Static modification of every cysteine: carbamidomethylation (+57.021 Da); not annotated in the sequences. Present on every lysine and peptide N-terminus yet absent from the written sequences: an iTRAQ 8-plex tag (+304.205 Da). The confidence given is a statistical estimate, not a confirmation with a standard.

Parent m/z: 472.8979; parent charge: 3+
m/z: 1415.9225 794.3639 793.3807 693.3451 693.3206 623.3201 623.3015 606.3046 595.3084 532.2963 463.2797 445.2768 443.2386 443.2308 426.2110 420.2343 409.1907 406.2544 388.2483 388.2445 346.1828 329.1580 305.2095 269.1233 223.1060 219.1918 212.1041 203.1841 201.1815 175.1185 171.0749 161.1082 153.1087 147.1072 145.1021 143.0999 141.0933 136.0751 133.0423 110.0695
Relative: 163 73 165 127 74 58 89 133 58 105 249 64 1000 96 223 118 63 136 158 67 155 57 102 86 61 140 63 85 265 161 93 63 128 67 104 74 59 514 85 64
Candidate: TGCTSYPGNR
Est. probability: 0.99
Modified residues: only the fixed ones | Backbone bonds with an ion: 8 of 9 | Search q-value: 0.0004 | Observed mass: 1415.672 Da | Order not fixed by the main ion series: G8-N9
Identified fragments:
  175.12 y1
  346.18 y3
  443.24 y4
  606.30 y5
  693.32 y6
  794.36 y7
  406.25 b1
  463.28 b2
  623.32 b3
  329.16 y3-NH3
  426.21 y4-NH3
  445.28 b2-H2O
  793.38 b5-H2O
  595.31 a3
  269.12 PGN internal
  133.04 imm C(cam)
  136.08 imm Y
  305.21 cleaved tag

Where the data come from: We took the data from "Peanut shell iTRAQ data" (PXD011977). Biological source: Arachis hypogaea. Recorded for this sample: run type: fraction series; material: shell; extract: high-pH reversed-phase peptide fraction; itraq channels: mixed treatment conditions. Proteins were subjected to digestion with trypsin. MS used: TripleTOF 5600.